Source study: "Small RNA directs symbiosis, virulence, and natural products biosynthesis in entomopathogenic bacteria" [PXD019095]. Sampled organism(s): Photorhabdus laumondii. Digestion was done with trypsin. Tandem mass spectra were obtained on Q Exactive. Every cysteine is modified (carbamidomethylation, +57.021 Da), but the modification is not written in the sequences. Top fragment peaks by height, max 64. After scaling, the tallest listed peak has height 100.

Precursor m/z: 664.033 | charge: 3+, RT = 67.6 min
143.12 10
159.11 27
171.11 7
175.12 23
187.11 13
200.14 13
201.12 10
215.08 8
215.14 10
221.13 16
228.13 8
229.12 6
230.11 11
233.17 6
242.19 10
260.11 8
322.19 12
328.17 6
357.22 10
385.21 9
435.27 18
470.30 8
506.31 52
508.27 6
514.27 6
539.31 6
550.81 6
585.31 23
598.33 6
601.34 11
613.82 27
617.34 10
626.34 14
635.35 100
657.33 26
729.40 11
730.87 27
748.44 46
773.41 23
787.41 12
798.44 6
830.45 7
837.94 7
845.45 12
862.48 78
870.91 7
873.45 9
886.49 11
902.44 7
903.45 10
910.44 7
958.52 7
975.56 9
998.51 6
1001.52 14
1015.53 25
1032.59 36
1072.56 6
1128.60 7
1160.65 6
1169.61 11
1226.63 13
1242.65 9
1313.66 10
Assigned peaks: 175.12 [y1] | 322.19 [y2] | 435.27 [y3] | 506.31 [y4] | 635.35 [y5] | 748.44 [y6] | 862.48 [y7] | 975.56 [y8] | 1032.59 [y9] | 1160.65 [y10] | 242.19 [b2] | 357.22 [b3] | 470.30 [b4] | 601.34 [b5] | 729.40 [b6] | 830.45 [b7] | 1015.53 [b9] | 508.27 [b9 2+] | 1242.65 [b11] | 617.34 [y5-H2O] | 845.45 [y7-NH3] | 143.12 [internal-GL-CO] | 171.11 [internal-GL] | 200.14 [internal-LN-CO] | 201.12 [internal-DI-CO] | 228.13 [internal-LN] | 229.12 [internal-DI] | 230.11 [internal-QT] | 260.11 [internal-MQ]
Possible identities: {"LKDIMQTQGLNIEALFR": "confident, 99%"}
Modifications: none
Calculated mass: 1989.0717 Da
Explained intensity: 58%
Backbone bonds with an ion: 15 of 16
From protein: RNA polymerase sigma factor RpoS (rpoS, A0A6L9JUV2)
Residues: 315-331
Organism: Photorhabdus laumondii
Measured neutral mass: 1989.077 Da
Probable co-eluting peptide: SVMTLFSGPADIFSHQVR (3+), giving 187.11 [b2] | 539.31 [y4] | 626.34 [y5] | 773.41 [y6] | 886.49 [y7] | 1001.52 [y8] | 1072.56 [y9] | 1169.61 [y10] | 1226.63 [y11] | 1313.66 [y12]